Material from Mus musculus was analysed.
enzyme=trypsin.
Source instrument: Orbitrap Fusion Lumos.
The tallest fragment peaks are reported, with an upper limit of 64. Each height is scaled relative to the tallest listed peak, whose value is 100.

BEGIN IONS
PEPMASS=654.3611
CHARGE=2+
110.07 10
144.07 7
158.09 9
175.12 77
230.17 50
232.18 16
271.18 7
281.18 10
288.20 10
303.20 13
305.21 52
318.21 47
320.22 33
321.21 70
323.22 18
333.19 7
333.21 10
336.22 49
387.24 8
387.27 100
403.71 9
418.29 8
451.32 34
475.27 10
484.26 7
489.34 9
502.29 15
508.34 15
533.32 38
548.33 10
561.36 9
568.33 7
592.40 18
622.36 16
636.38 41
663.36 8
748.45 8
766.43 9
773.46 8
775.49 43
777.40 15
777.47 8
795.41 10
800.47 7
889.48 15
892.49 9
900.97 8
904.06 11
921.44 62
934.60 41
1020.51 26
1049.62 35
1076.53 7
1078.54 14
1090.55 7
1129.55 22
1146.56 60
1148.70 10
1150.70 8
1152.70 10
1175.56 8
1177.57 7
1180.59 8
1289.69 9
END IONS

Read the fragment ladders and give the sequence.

With a charge of 2+, the precursor at m/z 654.3611 amounts to 1306.708 Da as a neutral molecule.

Reading the y ions from the C-terminus, with water plus a proton (19.018) as the start:
y1 175.12: +156.10 = R
y2 288.20: +113.08 = L/I
y3 387.27: +99.07 = V
y4 502.29: +115.02 = D
y5 934.60: +432.31 = K(+304.21)
y6 1049.62: +115.02 = D
From the final y ion to the whole peptide (MH+): 258.09 = a mass that would fit E + E

Beginning at a proton (1.007), read the b ions from the N-terminus:
b1 144.07: +143.06 = T with the terminal +42.01
b(n) 921.44: +777.37 = an unresolved gap
b(n) 1020.51: +99.07 = V
Whole peptide (MH+, less water) minus the last b ion: 269.19 = possibly L/I + R

Given the precursor mass, the b ion at 144.07 and the y ion at 1049.62 break bonds that are 115.03 apart: D

Peptide: [Acetyl]-TDDK[TMTpro]DVLR | calculated mass: 1306.705 Da. Telling L from I takes more than these masses.

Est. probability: 99%
Peaks accounted for:
- 175.12: y1
- 288.20: y2
- 387.27: y3
- 502.29: y4
- 934.60: y5
- 1049.62: y6
- 144.07: b1
- 403.71: b4(2+)
- 921.44: b5
- 1020.51: b6
- 158.09: y1-NH3
- 271.18: y2-NH3
- 663.36: internal-DDK[TMTpro]
- 305.21: whole tag